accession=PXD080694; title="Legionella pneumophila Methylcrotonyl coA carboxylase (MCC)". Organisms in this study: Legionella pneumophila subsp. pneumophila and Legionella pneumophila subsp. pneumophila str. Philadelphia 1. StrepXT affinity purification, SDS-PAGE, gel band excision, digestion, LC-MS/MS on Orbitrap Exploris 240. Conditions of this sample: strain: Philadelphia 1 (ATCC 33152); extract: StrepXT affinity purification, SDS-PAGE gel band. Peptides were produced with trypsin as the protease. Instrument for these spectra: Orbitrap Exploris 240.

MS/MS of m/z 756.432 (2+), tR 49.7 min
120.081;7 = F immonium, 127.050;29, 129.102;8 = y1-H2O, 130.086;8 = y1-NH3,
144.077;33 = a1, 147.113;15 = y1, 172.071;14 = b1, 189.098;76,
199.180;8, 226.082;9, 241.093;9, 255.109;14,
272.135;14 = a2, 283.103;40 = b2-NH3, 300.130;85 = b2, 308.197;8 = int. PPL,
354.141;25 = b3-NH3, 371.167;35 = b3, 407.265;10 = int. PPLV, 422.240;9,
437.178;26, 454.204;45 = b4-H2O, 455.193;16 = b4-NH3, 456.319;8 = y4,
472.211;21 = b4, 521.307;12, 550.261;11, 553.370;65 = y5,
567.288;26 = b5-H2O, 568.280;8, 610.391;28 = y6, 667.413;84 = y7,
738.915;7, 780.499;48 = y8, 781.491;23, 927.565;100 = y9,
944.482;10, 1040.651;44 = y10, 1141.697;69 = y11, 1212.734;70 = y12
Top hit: [Carbamidomethyl]-NQATIFLGGPPLVK - more likely than not, 80% / another sequence or form - less likely, 20%
Precursor neutral mass: 1510.849 Da